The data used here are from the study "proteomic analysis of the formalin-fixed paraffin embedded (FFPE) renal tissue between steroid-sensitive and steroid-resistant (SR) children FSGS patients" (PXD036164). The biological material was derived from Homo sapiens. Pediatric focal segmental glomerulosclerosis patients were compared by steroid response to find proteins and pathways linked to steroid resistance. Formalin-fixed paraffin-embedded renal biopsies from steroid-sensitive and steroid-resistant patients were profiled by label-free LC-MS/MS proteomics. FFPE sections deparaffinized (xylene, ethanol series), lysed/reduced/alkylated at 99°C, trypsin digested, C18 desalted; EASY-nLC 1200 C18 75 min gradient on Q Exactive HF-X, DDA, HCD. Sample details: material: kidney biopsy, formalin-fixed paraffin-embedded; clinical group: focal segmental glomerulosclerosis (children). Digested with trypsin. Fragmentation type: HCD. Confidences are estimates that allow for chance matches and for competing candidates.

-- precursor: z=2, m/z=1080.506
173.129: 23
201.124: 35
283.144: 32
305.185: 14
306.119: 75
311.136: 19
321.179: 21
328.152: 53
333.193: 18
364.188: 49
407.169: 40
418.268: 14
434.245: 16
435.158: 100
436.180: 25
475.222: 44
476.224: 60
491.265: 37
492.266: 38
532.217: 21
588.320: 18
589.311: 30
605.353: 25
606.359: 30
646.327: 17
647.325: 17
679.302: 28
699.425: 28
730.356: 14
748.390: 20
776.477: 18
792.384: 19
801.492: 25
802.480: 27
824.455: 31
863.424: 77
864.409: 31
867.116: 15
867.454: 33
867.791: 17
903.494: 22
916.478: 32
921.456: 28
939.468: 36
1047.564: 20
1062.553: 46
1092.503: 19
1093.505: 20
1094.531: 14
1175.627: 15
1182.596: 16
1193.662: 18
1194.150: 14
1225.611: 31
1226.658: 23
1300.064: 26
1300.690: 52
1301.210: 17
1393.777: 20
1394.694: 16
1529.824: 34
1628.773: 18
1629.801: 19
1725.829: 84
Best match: (pyro)-QGHEPPTFTGWFLGWDSSK
Probability correct: 90%
Modified residues: cyclisation to pyroglutamate on the N-terminus | Chemical formula: C102H134N24O29 | Backbone bonds with an ion: 7 of 18 | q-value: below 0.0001
Fragment assignments:
b4 435.158
y15 1725.829
y15(2+) 863.424
b3 306.119
a4 407.169
y8 939.468
y6 679.302
y8-18 921.456
b5 532.217
y3 321.179
y7 792.384
y14 1628.773